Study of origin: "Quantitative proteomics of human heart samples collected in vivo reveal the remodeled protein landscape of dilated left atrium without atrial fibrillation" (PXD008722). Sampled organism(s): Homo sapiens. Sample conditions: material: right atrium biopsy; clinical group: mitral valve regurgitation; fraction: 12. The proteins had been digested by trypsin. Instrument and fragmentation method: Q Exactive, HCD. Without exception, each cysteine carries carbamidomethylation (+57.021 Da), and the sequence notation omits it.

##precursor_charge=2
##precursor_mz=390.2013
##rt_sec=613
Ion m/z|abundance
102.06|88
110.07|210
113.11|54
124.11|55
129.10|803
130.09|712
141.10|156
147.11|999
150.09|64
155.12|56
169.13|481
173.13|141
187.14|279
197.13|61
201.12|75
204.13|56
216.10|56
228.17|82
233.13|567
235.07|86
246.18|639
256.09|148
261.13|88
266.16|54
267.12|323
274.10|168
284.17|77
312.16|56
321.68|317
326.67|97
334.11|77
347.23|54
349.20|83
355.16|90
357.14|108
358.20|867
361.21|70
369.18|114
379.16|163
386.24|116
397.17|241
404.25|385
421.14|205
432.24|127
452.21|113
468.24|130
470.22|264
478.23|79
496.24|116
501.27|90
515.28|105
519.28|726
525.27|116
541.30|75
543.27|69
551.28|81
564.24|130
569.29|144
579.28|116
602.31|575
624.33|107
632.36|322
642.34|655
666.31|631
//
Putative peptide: M(ox)LDGTVK [99%]
Formula: C32H58N8O12S
Theoretical neutral mass: 778.3895 Da
Intensity explained: 51%
Bond coverage: 6 of 6
Precursor neutral mass: 778.388 Da
Ions assigned: y1-H2O (129.10), y1-NH3 (130.09), y1 (147.11), b2-CH4SO (197.13), y2-H2O (228.17), a2 (233.13), y2 (246.18), int. DGT-H2O (256.09), b2 (261.13), int. DGT (274.10), b3-CH4SO (312.16), y3 (347.23), parent-CH4SO++ (358.20), b4-CH4SO (369.18), y4-H2O (386.24), y4 (404.25), b5-CH4SO (470.22), y5-H2O (501.27), y5 (519.28), b6-CH4SO (569.29), y6 (632.36)